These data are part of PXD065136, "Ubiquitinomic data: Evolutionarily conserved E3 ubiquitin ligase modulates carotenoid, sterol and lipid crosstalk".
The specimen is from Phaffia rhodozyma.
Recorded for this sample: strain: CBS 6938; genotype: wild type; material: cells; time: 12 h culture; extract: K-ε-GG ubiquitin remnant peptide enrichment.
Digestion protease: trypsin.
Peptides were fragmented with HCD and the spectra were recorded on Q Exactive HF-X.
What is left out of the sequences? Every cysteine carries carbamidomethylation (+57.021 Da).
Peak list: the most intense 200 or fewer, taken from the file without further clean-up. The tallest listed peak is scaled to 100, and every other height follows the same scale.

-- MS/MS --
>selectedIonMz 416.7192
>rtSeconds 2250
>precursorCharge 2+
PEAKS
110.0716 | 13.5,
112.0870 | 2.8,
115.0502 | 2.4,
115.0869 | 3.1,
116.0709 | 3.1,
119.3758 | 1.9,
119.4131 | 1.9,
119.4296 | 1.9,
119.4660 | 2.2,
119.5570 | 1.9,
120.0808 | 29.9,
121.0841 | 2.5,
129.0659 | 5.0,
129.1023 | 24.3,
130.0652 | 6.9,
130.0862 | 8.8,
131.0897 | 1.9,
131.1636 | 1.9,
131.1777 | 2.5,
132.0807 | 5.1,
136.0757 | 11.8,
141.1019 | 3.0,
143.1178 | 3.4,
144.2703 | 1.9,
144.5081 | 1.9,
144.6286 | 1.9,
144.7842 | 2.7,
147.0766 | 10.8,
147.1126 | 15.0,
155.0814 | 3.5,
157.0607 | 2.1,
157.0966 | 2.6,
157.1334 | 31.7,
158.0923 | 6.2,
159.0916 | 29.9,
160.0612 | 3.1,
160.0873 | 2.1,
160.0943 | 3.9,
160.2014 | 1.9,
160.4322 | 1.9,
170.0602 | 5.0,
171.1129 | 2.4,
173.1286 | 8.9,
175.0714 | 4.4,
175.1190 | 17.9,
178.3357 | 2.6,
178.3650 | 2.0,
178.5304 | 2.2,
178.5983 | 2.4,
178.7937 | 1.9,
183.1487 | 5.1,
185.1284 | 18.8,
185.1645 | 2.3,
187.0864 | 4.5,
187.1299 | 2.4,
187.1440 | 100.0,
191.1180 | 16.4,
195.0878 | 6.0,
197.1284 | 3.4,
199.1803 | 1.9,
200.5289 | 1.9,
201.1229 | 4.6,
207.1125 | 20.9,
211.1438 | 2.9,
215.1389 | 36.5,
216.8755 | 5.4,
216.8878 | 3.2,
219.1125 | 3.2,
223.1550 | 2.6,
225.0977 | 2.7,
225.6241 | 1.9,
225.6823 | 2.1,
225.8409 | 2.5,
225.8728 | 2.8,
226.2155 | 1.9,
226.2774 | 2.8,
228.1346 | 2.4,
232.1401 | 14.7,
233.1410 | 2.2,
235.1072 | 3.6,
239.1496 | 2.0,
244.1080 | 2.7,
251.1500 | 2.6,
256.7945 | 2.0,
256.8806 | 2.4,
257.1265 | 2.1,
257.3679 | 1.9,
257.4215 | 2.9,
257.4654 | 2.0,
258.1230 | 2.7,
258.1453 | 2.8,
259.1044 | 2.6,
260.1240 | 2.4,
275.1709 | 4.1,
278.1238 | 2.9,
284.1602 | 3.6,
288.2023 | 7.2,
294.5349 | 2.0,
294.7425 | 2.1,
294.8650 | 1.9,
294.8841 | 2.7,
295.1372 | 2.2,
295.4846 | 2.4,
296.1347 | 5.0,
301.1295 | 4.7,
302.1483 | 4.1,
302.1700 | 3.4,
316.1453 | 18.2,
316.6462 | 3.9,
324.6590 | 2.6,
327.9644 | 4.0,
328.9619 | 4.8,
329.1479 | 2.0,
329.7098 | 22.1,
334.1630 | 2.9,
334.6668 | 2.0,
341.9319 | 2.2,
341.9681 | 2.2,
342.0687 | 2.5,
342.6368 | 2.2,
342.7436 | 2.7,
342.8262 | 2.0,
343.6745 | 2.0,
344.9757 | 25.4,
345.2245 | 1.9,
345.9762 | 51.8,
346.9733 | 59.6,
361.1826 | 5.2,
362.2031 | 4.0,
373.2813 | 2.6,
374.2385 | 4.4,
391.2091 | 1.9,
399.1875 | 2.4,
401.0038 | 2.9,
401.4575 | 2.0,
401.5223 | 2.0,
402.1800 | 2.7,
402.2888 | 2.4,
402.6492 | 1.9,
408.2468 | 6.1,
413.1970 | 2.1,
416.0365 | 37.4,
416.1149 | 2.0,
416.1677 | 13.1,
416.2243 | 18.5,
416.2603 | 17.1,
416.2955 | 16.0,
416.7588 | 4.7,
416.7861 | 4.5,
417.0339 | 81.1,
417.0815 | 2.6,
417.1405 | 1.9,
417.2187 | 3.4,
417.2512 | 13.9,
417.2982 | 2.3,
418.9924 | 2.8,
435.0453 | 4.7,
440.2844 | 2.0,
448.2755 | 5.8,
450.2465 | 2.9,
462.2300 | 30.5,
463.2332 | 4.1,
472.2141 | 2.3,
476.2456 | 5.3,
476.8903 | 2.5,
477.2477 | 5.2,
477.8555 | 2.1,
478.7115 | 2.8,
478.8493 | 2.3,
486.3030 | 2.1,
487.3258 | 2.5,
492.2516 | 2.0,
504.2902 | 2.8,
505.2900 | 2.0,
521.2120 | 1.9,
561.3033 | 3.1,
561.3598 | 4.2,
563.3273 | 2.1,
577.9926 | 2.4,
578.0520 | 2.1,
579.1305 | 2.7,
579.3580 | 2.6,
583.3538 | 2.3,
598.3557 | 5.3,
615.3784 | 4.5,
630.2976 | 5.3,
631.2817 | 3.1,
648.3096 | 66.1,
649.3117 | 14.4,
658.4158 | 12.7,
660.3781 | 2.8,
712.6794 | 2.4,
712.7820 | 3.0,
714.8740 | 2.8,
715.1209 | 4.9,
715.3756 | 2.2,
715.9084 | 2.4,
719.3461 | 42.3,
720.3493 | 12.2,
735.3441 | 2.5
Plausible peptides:
  IAWTEGR, 0.99
PTMs: none
Chemical formula: C37H57N11O11
Explained intensity: 23%
Bonds covered: 6 of 6
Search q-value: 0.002
Source protein: Acetyl-coenzyme A synthetase (A0A0F7SUN2)
Organism: Phaffia rhodozyma
Order not fixed by the main ion series: none
Explained peaks: y1 at 175.1190, y2 at 232.1401, y3 at 361.1826, y4 at 462.2300, y5 at 648.3096, y5++ at 324.6590, y6 at 719.3461, b2 at 185.1284, y1-NH3 at 158.0923, y5-H2O at 630.2976, y5-NH3 at 631.2817, y5-NH3++ at 316.1453, a2 at 157.1334, imm. R-NH3 at 112.0870, imm. W at 159.0916, imm. W 13C at 160.0943, y2 13C at 233.1410, y5-NH3++ 13C at 316.6462, y4 13C at 463.2332, y5 13C at 649.3117, y6 13C at 720.3493